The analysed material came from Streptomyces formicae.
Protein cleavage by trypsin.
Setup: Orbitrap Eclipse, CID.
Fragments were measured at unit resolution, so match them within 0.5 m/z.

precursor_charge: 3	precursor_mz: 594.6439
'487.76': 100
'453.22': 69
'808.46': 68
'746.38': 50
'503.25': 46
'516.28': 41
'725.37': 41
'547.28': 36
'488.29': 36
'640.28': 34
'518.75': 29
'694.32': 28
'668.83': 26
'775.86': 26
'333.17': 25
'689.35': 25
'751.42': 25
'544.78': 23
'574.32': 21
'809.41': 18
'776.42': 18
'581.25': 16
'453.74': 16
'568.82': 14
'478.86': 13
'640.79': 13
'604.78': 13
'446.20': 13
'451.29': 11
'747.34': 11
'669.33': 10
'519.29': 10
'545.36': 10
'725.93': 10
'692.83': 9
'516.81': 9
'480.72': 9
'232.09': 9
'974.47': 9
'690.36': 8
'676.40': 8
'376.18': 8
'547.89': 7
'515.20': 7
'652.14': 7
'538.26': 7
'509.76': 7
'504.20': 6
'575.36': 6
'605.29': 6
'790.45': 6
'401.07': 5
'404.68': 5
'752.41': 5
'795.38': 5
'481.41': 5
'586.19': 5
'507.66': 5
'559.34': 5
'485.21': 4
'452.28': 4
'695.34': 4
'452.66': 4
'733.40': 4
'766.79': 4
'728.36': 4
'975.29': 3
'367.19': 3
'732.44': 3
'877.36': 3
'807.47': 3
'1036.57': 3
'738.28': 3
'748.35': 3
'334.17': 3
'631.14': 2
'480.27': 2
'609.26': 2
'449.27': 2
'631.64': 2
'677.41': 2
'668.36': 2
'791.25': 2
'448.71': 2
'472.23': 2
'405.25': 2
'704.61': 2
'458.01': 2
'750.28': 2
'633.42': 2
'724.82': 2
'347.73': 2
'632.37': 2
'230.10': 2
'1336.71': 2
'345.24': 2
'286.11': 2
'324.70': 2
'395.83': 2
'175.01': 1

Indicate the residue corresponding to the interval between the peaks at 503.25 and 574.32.
Gap 71.07: alanine (A), residue mass 71.04.

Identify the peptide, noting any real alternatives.
[+304.2071]-FEIGGPMGDAGLTGR
Reliability: secure

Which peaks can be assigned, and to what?
y10++ 487.76 | b6++ 453.22 | b5 808.46 | y8 746.38 | y5 503.25 | y11++ 516.28 | b12++ 725.37 | b8++ 547.28 | b10++ 640.28 | b7++ 518.75 | b3 694.32 | b11++ 668.83 | b13++ 775.86 | y3 333.17 | y7 689.35 | b4 751.42 | y12++ 544.78 | y6 574.32 | b5 iso1 809.41 | b2 581.25 | y10-H2O++ 478.86 | b9++ 604.78 | y4 446.20 | y8 iso1 747.34 | y2 232.09 | y10 974.47 | y7 iso1 690.36 | b3-H2O 676.40 | b8-H2O++ 538.26 | b7-H2O++ 509.76 | y5 iso1 504.20 | y6 iso1 575.36 | b5-H2O 790.45 | b4 iso1 752.41 | b14-H2O++ 795.38 | b3 iso1 695.34 | b4-H2O 733.40 | y8-H2O 728.36 | y10 iso1 975.29 | y9 877.36 | b7 1036.57 | b3-H2O iso1 677.41 | b11 1336.71 | y1 175.01

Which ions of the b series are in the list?
b2, b3, b4, b5, b6, b7, b8, b9, b10, b11, b12 and b13.

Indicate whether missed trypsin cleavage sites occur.
No missed cleavages.